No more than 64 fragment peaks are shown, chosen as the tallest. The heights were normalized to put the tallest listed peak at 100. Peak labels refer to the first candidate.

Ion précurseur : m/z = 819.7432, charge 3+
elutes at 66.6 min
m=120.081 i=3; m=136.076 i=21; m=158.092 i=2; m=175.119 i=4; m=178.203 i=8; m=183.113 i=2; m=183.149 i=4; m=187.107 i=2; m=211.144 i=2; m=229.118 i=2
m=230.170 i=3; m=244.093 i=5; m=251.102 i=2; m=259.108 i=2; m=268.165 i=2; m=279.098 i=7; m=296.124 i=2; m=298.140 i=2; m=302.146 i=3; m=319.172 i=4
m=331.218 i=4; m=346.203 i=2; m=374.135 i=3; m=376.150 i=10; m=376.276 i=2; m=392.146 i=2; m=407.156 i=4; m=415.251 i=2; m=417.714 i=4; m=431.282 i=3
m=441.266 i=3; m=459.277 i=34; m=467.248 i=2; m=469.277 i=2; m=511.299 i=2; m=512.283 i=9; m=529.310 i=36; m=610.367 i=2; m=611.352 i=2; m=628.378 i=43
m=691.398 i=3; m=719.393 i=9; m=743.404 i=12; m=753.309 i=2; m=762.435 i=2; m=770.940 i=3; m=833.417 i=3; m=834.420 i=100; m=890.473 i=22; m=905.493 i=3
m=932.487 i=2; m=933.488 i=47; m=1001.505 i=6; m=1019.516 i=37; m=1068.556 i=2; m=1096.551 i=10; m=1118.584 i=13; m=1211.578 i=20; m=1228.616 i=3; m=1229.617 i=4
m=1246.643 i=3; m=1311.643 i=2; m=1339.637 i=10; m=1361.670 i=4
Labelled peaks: y1 (175.119); y3 (319.172); y5 (529.310); y6 (628.378); y7 (743.404); y8 (890.473); y9 (1019.516); y10 (1118.584); y11 (1246.643); y12 (1361.670); b1 (331.218); b2 (459.277); b4 (719.393); b5 (834.420); b6 (933.488); b7 (1096.551); b8 (1211.578); b9 (1339.637); y1-NH3 (158.092); y3-NH3 (302.146); y5-H2O (511.299); y5-NH3 (512.283); y6-H2O (610.367); y6-NH3 (611.352); y9-H2O (1001.505); y11-NH3 (1229.617); b2-H2O (441.266); a2 (431.282); a4 (691.398); a6 (905.493); a7 (1068.556); a9 (1311.643); PI-CO internal (183.149); PI internal (211.144); VE internal (229.118); DQ internal (244.093); YD-CO internal (251.102); PIG internal (268.165); YD internal (279.098); EFD-H2O internal (374.135); PYD internal (376.150); EFD internal (392.146); YDQ internal (407.156); PYDVYD internal (753.309); immonium F (120.081); immonium Y (136.076); tag ion (230.170)
Proposed peptides:
  [+229.1629]-TQPYDVYDQVEFDVPIGSR, confident
Modifications: a TMT 6/10/11-plex tag on the N-terminus
Formula: C108[13C]4H166N25[15N]O36
Monoisotopic mass: 2456.2063 Da
Intensity explained: 92%
Bonds covered: 15 of 18
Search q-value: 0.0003
Measured neutral mass: 2456.208 Da

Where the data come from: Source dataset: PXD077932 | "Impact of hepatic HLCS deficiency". The sample is from Mus musculus. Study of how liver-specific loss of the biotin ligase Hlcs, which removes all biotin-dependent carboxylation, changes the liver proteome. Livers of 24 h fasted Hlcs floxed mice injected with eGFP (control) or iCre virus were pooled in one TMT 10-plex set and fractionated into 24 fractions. Sample details: run type: fraction series; material: liver; genotype: Hlcs floxed; time: 24 h fasted; tmt mix: eGFP-injected control and iCre-injected Hlcs liver knockout; fraction: 18. Peptides were produced with trypsin as the protease. Fragment spectra were generated by HCD and measured on Orbitrap Fusion Lumos.